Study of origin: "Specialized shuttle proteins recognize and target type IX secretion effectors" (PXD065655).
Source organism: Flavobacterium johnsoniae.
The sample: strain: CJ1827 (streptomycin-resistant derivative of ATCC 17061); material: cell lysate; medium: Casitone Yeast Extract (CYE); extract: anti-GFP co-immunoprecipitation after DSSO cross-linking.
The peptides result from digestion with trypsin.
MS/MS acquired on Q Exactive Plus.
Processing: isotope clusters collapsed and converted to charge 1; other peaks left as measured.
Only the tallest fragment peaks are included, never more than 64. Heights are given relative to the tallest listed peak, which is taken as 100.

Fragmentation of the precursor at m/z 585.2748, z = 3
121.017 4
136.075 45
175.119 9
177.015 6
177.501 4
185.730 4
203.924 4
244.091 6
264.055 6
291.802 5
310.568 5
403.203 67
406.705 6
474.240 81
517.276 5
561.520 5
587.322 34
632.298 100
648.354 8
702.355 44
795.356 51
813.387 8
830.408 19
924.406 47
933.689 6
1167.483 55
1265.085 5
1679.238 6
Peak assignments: 136.075 imm. Y, 175.119 y1, 244.091 internal QD, 403.203 y4, 406.705 y8-18^2+, 474.240 y5, 517.276 b5, 587.322 y6, 632.298 b6, 702.355 y7, 795.356 b7, 813.387 y8-17, 830.408 y8, 924.406 b8, 1167.483 b10
ID: RTTTGDYEQDLAGGNR
Confidence: 0.99
Elemental formula: C70H112N24O29
Monoisotopic mass: 1752.8027 Da
Explained intensity: 89%
Bonds covered: 9 of 15
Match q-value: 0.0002
Source protein: Protein translocase subunit SecY (secY, A0A1M7D911)
Species: Flavobacterium johnsoniae
Residues whose order the peaks leave open: R1-G5, G13-N15